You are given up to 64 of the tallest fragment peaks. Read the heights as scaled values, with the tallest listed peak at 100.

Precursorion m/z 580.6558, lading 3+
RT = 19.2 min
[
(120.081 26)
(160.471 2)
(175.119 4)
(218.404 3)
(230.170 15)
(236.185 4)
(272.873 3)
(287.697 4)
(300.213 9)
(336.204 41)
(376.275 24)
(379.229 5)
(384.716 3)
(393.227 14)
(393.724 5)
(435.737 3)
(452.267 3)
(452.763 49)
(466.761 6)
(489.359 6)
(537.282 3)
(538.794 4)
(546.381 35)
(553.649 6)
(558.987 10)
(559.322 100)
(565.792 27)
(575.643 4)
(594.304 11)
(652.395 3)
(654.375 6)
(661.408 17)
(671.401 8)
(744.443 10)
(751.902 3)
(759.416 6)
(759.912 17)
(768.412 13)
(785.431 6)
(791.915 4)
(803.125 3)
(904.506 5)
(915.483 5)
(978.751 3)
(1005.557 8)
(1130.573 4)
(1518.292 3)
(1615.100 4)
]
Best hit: [+229.1629]-RIGDNFM[+15.9949]DGLK[+229.1629] (very strong)
Mods: a TMT 6/10/11-plex tag on the N-terminus, oxidation on M7 and a TMT 6/10/11-plex tag on K11
Formula: C70[13C]8H128N18[15N]2O22S
Theoretical neutral mass: 1738.9442 Da
Error: +0.8 ppm
Bond coverage: 7 of 10
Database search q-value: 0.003
Source protein: Calponin-1 (CNN1, P26932)
Position in protein: 45-55
Taxon: Gallus gallus
Identified fragments: 120.081 is imm. F, 230.170 is cleaved tag, 336.204 is b4 2+, 376.275 is y1, 384.716 is b5-NH3 2+, 393.227 is b5 2+, 466.761 is b6 2+, 489.359 is y2, 546.381 is y3, 559.322 is prec-CH4SO 3+, 654.375 is b4-NH3, 661.408 is y4, 671.401 is b4, 744.443 is y5-CH4SO, 768.412 is b5-NH3, 915.483 is b6-NH3, 1005.557 is y7-CH4SO, 1130.573 is b8-CH4SO

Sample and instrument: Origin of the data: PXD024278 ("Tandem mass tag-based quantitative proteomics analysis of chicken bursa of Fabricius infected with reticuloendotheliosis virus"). The sample was prepared from Gallus gallus. Sample details: strain: specific-pathogen-free chicken; material: bursa of Fabricius; fraction: 8. The proteins were cleaved with trypsin. MS2 spectra: HCD, acquired on Q Exactive Plus.